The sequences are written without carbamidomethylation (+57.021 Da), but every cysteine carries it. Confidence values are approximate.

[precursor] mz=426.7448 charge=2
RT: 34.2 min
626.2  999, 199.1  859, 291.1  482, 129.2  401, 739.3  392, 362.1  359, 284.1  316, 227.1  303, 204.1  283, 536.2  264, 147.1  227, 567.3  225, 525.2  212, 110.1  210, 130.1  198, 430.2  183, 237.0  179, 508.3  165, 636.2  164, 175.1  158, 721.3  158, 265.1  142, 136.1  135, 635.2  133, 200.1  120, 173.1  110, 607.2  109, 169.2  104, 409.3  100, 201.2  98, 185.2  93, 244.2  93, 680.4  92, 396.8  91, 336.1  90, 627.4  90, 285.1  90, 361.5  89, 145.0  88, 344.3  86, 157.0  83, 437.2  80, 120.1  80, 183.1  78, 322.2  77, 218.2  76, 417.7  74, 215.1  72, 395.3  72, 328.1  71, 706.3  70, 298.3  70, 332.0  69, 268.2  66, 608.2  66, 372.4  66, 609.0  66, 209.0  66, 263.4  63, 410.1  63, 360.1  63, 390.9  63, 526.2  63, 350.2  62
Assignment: ILTYASGK
P(correct): 0.99
Molecular formula: C39H65N9O12 | Precursor mass error: -0.3 ppm | Share of listed intensity explained: 47% | Bond coverage: 7 of 7 | Precursor neutral mass: 851.475 Da
Assigned peaks: imm(Y) 136.1, y1 147.1, a2 199.1, y2 204.1, b2-H2O 209.0, b2 227.1, y3 291.1, b3 328.1, y4 362.1, precursor-H2O++ 417.7, y5 525.2, y5 isotope 526.2, y6 626.2, y6 isotope 627.4, b7 706.3, y7-H2O 721.3, y7 739.3

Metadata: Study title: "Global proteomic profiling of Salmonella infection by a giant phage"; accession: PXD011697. The sample analysed here came from Salmonella phage SPN3US. Recorded for this sample: material: cells; medium: M9CA medium with glucose. Enzymatic digestion was performed using trypsin. The measurements were made on Orbitrap Fusion Lumos. Fragment m/z values are accurate only to about 0.5.